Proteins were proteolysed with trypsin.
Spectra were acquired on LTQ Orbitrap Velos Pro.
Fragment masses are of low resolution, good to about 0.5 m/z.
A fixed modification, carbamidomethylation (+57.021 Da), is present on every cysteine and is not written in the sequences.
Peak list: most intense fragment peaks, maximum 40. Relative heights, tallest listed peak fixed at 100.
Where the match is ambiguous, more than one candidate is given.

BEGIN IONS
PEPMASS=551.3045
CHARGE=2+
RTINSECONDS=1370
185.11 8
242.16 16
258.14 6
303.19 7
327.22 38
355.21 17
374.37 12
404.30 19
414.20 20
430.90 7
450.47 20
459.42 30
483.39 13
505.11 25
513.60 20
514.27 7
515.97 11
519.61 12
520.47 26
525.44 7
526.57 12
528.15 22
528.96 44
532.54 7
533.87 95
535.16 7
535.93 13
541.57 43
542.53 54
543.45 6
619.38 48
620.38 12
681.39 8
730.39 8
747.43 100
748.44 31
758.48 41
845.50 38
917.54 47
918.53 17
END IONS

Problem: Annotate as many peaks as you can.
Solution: [(747.43, "y6"), (542.53, "precursor-H2O^2"), (619.38, "y5"), (917.54, "y8"), (748.44, "y6 M+1"), (459.42, "y8^2"), (450.47, "y8-H2O^2"), (404.30, "y3"), (355.21, "b4"), (918.53, "y8 M+1"), (242.16, "b3"), (483.39, "b5"), (374.37, "y6^2"), (620.38, "y5 M+1"), (515.97, "y9^2"), (681.39, "b7-NH3"), (730.39, "y6-NH3"), (185.11, "b2"), (430.90, "y7^2"), (303.19, "y2")]

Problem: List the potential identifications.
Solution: {"ALGIQNTTQR": "99%"}

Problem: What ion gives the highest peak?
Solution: The ion y6 gives the peak at m/z 747.43; it corresponds to the last 6 residues (QNTTQR), charge 1+.